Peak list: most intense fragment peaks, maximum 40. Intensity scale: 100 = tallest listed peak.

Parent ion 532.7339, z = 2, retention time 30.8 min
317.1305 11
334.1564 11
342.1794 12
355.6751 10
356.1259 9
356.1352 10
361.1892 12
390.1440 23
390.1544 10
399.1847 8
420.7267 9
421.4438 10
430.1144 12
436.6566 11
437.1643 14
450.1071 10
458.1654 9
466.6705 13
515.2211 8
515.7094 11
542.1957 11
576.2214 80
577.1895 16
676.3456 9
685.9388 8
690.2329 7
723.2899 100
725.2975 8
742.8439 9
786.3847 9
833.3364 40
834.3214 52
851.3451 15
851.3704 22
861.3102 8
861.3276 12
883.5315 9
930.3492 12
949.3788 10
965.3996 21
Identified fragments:
mz,ion
334.1564,int FW
342.1794,b3
390.1440,y2
430.1144,int WY(ph)
576.2214,y3
577.1895,int FWY(ph)
723.2899,y4
834.3214,y5-NH3
851.3451,y5
965.3996,y6
Potential peptides:
1) VNQFWY(ph)K (high)
PTMs: phosphorylation on Y6 | Formula: C49H66N11O14P | Matched intensity: 50% | Bond coverage: 5 of 6 | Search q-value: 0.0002 | Precursor neutral mass: 1063.453 Da | Order not shown by the fragments: Y6-K7

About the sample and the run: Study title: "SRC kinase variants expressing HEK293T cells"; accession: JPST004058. Sampled organism(s): Homo sapiens. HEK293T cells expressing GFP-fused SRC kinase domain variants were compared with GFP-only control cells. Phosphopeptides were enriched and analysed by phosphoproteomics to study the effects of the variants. The sample: strain: HEK293T; material: cell lysate; extract: TiO2 phosphopeptide enrichment. The sample was digested using trypsin.